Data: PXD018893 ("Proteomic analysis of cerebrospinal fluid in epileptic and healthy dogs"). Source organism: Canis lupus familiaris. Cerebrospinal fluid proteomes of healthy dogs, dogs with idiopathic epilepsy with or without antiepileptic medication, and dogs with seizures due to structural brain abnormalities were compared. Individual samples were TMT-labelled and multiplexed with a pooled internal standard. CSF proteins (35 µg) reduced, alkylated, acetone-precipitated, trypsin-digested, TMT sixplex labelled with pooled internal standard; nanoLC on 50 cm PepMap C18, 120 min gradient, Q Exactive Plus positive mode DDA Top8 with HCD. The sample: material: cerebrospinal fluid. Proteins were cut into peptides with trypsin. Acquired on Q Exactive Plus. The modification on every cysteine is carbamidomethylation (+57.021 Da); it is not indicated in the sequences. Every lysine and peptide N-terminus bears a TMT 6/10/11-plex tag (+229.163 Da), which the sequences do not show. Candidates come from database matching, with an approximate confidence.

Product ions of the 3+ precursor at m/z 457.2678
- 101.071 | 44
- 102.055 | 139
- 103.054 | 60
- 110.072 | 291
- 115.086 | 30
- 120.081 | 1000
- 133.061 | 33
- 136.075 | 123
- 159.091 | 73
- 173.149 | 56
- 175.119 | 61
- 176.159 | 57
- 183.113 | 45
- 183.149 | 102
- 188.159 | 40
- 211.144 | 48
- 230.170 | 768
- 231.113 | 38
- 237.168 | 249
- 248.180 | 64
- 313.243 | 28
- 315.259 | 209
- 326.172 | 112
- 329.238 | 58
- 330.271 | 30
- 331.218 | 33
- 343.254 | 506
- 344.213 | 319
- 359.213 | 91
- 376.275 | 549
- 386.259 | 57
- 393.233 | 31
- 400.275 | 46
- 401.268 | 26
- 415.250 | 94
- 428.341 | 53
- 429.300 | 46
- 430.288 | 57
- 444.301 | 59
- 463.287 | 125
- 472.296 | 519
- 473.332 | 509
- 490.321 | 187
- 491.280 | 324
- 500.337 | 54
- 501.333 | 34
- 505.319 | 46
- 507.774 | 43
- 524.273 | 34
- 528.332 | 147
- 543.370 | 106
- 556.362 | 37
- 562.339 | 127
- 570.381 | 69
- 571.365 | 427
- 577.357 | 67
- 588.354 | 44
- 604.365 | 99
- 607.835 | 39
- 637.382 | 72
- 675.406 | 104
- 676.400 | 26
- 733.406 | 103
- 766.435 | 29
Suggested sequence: NFIEFNK (98%)
PTMs: only the fixed ones
Chemical formula: C59[13C]8H102N12[15N]2O16
Calculated mass: 1368.7807 Da
Neutral mass: 1368.782 Da
Residues whose order the peaks leave open: none
What each peak is: [(376.275, "y1"), (490.321, "y2"), (637.382, "y3"), (766.435, "y4"), (344.213, "b1"), (491.280, "b2"), (604.365, "b3"), (733.406, "b4"), (463.287, "a2"), (102.055, "immonium E"), (120.081, "immonium F"), (230.170, "intact tag")]